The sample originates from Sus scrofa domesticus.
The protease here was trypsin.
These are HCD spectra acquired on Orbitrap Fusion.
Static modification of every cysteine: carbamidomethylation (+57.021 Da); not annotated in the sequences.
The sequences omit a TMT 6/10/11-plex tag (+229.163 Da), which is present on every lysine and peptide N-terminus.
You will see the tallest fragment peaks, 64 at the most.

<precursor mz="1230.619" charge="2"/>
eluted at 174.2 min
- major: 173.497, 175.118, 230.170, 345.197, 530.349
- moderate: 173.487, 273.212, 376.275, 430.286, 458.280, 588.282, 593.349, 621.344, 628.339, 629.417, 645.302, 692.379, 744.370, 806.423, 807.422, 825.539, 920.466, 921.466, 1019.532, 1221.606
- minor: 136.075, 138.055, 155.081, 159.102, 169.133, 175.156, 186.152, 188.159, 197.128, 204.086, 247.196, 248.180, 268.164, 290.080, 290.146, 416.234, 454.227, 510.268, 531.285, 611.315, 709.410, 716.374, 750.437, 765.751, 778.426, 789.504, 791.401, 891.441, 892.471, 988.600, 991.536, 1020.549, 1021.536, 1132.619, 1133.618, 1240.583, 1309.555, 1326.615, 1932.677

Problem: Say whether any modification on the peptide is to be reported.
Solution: No modification to report.

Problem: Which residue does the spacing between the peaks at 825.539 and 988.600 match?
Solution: The separation is 163.061, consistent with tyrosine (Y) at residue mass 163.063.

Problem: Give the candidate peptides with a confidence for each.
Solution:
  DAGDGVFECEYYPVVPGK (confidence 90%)

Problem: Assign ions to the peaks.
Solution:
530.349 → y3
345.197 → b1
230.170 → whole tag
376.275 → y1
588.282 → b4
744.370 → b6
825.539 → y6
629.417 → y4
645.302 → b5
1221.606 → precursor-H2O²⁺
891.441 → b7
136.075 → imm Y
1309.555 → b10
716.374 → a6
416.234 → b2
988.600 → y7
Probably mixed in: DLYANNVLSGGTTMYPGIADR [z=2] - y1 175.118, y2 290.146, b2 458.280, y5 531.285, b3 621.344, y6 628.339, b4 692.379, y7 791.401, b5 806.423, b6 920.466, b7 1019.532, b8 1132.619